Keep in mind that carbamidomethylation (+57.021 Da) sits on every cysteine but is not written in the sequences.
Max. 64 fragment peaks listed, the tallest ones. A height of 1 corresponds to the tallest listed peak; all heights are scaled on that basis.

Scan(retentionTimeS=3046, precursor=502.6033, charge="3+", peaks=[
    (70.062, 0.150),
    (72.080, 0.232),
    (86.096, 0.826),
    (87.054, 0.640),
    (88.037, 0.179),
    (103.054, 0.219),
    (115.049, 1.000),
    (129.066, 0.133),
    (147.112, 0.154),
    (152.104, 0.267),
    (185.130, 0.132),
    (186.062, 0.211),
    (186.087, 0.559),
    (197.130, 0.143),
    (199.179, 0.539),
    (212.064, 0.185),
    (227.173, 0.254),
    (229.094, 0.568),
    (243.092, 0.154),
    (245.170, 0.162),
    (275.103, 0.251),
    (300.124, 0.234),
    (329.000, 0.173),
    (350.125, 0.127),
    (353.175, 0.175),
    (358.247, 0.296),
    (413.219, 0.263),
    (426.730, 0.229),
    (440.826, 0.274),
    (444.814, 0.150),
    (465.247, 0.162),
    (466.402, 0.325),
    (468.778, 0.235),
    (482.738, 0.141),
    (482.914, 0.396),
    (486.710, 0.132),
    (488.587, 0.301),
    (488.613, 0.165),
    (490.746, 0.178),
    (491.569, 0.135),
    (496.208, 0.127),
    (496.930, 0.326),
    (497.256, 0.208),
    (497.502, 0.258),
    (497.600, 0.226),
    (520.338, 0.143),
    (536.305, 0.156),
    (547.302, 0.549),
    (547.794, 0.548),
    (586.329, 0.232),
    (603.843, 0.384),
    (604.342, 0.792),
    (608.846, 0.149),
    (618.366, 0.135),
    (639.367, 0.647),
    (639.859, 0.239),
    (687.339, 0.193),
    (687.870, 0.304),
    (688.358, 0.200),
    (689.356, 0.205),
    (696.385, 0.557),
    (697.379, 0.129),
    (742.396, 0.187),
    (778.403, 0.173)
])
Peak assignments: 86.096 is imm. L/I; 87.054 is a1; 115.049 is b1; 147.112 is y1; 212.064 is b2-NH3; 229.094 is b2; 413.219 is b4; 426.730 is y6²⁺; 496.930 is p-NH3³⁺; 547.302 is y8²⁺; 603.843 is y9²⁺; 639.367 is y10²⁺; 687.870 is y11-NH3²⁺; 696.385 is y11²⁺; 697.379 is y5-H2O
Possible peptides:
#1 [Carbamyl]-ANALIQHEWRPK	good, 85%
PTMs: carbamylation on the N-terminus
Calculated mass: 1504.7899 Da
Source protein: Mitochondrial outer membrane protein porin of 34 kDa (L484_001516, W9QZM5)
Location: 237-248
Neutral mass: 1504.788 Da
Residues whose order the peaks leave open: I5-Q6, H7-P11

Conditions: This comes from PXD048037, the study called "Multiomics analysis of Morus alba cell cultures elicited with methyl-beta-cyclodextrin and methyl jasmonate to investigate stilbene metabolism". Biological source: Morus alba. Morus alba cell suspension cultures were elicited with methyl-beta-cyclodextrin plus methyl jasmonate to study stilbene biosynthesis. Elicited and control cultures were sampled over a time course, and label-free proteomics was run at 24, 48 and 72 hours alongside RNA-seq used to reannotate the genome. Experimental condition: material: suspension culture cells; extract: total protein, phenol extraction, tryptic digest; treatment: control (unelicited); time: 24 h. The enzyme used for digestion was trypsin. Spectra were recorded on 6550 iFunnel Q-TOF LC/MS using CID fragmentation.